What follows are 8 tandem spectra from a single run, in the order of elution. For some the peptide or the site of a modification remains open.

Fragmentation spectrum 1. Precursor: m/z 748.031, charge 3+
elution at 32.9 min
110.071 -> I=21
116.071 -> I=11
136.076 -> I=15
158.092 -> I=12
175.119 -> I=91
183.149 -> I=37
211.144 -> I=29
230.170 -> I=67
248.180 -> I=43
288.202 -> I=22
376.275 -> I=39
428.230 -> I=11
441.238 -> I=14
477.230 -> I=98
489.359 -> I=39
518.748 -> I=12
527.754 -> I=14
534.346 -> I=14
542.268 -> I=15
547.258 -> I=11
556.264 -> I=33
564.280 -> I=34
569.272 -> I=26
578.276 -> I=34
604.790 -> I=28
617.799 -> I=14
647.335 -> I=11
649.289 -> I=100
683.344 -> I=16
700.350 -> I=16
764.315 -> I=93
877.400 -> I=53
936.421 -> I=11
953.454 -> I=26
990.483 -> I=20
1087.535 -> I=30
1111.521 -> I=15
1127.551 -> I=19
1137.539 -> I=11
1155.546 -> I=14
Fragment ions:
  175.119 y1 +R
  649.289 y6
  764.315 y7 +N(deam)
  877.400 y8 +L
  990.483 y9 +L
  1087.535 y10 +P
  953.454 b6
  477.230 b6++
  527.754 b7++ +T
  1155.546 b8 +T
  578.276 b8++
  683.344 b10++ +PL
  158.092 y1-NH3
  647.335 b3-NH3
  936.421 b6-NH3
  518.748 b7-H2O++
  1137.539 b8-H2O
  569.272 b8-H2O++
  617.799 b9-H2O++
  1127.551 a8
  183.149 PL-CO internal
  211.144 PL internal
  136.076 Y immonium
  230.170 whole tag
Call: (tmt)-DRYSSDTTPLLN(deam)GSSQDR, 90%
Molecular formula: C89[13C]4H149N26[15N]O37; Intensity explained: 70%; Bonds covered: 8 of 17; Organism: Homo sapiens

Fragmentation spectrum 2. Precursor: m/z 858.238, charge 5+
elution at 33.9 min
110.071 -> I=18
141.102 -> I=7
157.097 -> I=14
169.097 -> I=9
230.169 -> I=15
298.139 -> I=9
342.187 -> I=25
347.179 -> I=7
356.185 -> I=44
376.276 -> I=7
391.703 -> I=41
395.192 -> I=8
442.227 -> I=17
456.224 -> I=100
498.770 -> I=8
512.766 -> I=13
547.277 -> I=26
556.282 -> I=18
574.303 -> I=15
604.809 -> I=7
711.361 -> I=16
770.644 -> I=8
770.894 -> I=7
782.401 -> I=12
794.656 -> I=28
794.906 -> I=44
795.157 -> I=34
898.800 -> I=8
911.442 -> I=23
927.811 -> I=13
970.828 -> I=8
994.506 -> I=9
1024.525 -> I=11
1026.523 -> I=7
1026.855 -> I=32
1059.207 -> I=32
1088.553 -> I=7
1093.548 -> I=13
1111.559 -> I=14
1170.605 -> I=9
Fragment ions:
  376.276 y1 +K(tmt)
  898.800 y17+++
  927.811 y18+++ +S
  970.828 y19+++ +E
  994.506 y20+++ +A
  1026.855 y21+++ +P
  1059.207 y22+++ +P
  574.303 b3 +(tmt)-EQS
  711.361 b4 +H
  356.185 b4++
  782.401 b5 +A
  391.703 b5++
  911.442 b6 +E
  456.224 b6++
  1024.525 b7 +I
  512.766 b7++
  1111.559 b8 +S
  556.282 b8++
  604.809 b9++ +P
  347.179 b4-H2O++
  1093.548 b8-H2O
  547.277 b8-H2O++
  141.102 PA-CO internal
  169.097 PA internal
  298.139 PAE internal
  395.192 PPAE internal
  110.071 H immonium
  230.169 whole tag
Call: (tmt)-EQSHAEISPPAESGQAVEEC(cam)K(tmt)EEGEEK(tmt)QEK(tmt) isolated at M+1, 85%
Molecular formula: C169[13C]16H297N43[15N]4O66S; Intensity explained: 72%; Bonds covered: 12 of 29; Organism: Homo sapiens

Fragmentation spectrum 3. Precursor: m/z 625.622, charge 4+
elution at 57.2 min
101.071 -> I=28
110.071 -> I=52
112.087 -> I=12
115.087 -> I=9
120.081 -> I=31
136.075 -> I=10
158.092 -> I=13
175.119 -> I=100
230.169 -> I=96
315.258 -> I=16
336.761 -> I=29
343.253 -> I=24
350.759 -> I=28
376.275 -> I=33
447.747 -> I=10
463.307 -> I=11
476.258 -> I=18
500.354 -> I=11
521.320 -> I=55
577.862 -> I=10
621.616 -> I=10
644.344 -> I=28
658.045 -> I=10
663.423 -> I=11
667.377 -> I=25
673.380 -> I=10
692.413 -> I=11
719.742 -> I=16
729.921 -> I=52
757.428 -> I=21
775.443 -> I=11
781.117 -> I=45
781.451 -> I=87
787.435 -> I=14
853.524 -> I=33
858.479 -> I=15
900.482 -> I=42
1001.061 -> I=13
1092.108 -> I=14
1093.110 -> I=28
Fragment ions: nothing assigned
Call: no peptide assigned

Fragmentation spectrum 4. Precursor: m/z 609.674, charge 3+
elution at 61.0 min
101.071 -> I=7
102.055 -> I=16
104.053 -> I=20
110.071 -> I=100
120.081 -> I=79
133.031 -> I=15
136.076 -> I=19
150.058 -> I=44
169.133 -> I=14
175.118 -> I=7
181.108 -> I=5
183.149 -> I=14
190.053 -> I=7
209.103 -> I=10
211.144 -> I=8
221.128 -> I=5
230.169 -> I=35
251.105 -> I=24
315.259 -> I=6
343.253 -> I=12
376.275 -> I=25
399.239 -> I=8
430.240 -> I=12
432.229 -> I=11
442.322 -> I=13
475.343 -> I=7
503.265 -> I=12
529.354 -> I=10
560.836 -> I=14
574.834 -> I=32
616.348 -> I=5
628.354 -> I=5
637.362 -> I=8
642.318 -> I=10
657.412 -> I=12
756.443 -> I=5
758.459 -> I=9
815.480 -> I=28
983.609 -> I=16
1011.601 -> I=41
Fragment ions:
  150.058 y1 +M
  251.105 y2 +T
  343.253 b1 +(tmt)-L
  442.322 b2 +V
  529.354 b3 +S
  657.412 b4 +Q
  758.459 b5 +T
  815.480 b6 +G
  1011.601 b8 +PV
  574.834 b9++ +H
  315.259 a1
  983.609 a8
  181.108 HA-CO internal
  183.149 PI-CO internal
  209.103 HA internal
  211.144 PI internal
  101.071 Q immonium
  104.053 M immonium
  110.071 H immonium
  120.081 F immonium
  230.169 whole tag
Call: (tmt)-LVSQTGPVHAPIFTM, 99%
Molecular formula: C81[13C]4H136N19[15N]O22S; Intensity explained: 72%; Bonds covered: 10 of 14; Organism: Homo sapiens

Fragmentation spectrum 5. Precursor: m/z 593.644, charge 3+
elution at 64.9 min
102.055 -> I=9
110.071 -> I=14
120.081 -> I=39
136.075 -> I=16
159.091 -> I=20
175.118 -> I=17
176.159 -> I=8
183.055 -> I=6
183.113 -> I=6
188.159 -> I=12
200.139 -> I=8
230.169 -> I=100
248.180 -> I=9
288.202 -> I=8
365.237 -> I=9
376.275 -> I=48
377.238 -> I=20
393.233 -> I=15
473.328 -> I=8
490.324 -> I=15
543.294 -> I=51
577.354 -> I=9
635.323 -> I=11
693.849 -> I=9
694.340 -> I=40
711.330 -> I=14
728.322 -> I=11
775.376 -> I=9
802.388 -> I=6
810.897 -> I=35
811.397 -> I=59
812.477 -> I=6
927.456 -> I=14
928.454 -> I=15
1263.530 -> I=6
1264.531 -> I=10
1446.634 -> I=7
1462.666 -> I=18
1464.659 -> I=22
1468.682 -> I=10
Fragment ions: nothing assigned
Call: none found

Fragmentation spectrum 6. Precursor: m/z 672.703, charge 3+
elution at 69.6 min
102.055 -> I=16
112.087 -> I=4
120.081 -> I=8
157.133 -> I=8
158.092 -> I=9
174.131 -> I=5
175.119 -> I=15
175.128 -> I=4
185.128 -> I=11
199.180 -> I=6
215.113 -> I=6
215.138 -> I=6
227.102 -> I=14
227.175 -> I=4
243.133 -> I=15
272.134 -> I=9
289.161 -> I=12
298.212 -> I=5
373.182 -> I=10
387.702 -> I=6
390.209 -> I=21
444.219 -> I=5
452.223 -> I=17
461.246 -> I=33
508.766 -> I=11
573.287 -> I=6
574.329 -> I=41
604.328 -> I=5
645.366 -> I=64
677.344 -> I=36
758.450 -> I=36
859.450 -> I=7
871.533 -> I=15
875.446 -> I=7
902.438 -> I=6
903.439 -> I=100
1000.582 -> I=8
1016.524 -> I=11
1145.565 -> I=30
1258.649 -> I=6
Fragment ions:
  903.439 y6
  452.223 y6++
  1016.524 y7 +L
  508.766 y7++
  1145.565 y8 +E
  573.287 y8++
  1258.649 y9 +L
  645.366 b3 +(tmt)-QRM
  758.450 b4 +I
  871.533 b5 +L
  1000.582 b6 +E
  199.180 IL-CO internal
  215.138 LE-CO internal
  227.175 IL internal
  243.133 LE internal
  102.055 E immonium
  112.087 R-NH3 immonium
  120.081 F immonium
Call: (tmt)-QRMILELGEDGFK(tmt) and a sodium ion in place of a proton (+21.982 Da), position not fixed by the fragments, 35%

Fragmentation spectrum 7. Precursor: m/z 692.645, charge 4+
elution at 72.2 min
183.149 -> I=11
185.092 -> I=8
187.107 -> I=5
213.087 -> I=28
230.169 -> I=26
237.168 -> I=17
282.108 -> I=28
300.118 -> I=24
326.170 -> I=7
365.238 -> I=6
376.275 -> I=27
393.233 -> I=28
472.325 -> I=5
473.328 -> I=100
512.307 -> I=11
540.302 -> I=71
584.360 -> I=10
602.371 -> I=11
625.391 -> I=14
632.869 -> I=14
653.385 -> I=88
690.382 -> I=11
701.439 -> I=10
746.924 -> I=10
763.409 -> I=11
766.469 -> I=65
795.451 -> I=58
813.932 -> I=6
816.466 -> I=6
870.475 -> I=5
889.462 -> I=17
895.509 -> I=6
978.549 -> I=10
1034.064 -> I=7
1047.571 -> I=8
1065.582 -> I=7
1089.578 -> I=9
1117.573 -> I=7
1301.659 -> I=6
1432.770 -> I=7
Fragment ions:
  376.275 y1 +K(tmt)
  473.328 y2 +P
  237.168 y2++
  602.371 y3 +E
  701.439 y4 +V
  632.869 y9++
  690.382 y10++ +D
  746.924 y11++ +L
  795.451 y12++ +P
  895.509 y14++ +SL
  393.233 b1 +(tmt)-Y
  540.302 b2 +F
  653.385 b3 +I
  766.469 b4 +L
  978.549 b6 +PD
  1065.582 b7 +S
  584.360 y3-H2O
  1047.571 b7-H2O
  365.238 a1
  512.307 a2
  625.391 a3
  185.092 PD-CO internal
  213.087 PD internal
  282.108 PDS-H2O internal
  300.118 PDS internal
  326.170 LPD internal
  230.169 whole tag
Call: (tmt)-YFILPDSLPLDTLLVDVEPK(tmt) with a sodium ion in place of a proton (+21.982 Da) (unlocalised), 90%
Organism: Homo sapiens

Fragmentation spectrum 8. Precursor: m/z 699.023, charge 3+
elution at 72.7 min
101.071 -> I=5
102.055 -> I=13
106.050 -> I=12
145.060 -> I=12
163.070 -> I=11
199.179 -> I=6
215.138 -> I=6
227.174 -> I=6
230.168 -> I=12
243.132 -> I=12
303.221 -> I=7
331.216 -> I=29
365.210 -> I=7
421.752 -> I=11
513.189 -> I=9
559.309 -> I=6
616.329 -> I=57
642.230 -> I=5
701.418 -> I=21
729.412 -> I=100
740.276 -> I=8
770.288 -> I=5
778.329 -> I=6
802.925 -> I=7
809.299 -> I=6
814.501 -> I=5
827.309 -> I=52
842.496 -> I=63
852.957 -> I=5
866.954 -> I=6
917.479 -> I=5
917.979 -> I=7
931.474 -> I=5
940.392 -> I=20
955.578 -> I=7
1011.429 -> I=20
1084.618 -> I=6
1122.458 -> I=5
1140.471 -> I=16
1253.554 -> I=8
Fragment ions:
  106.050 y1 +S
  163.070 y2 +G
  642.230 y6
  770.288 y7 +Q
  827.309 y8 +G
  940.392 y9 +L
  1011.429 y10 +A
  1140.471 y11 +E
  1253.554 y12 +L
  331.216 b1 +(tmt)-T
  559.309 b3 +PM
  616.329 b4 +G
  729.412 b5 +L
  842.496 b6 +L
  955.578 b7 +L
  1084.618 b8 +E
  145.060 y2-H2O
  809.299 y8-H2O
  1122.458 y11-H2O
  303.221 a1
  701.418 a5
  814.501 a6
  199.179 LL-CO internal
  215.138 LE-CO internal
  227.174 LL internal
  243.132 LE internal
  101.071 Q immonium
  102.055 E immonium
  230.168 whole tag
Call: (tmt)-TPMGLLLEALGQEQEAGS plus a sodium ion in place of a proton (+21.982 Da), site not determined, 90%
Organism: Homo sapiens

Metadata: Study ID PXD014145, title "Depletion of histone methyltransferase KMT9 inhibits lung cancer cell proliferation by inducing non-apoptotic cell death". Source species: Homo sapiens. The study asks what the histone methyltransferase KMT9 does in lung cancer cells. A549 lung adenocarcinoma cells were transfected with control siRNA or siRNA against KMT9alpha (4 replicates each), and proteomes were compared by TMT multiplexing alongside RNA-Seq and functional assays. Sample details: strain: A549; material: cells; time: 3 days after transfection; medium: DMEM with 10% fetal calf serum; mixed conditions: siControl and siKMT9alpha knock-down, 4 replicates each. Proteins were cut into peptides with trypsin. The fragmentation method was HCD, and the measurements were made on Q Exactive.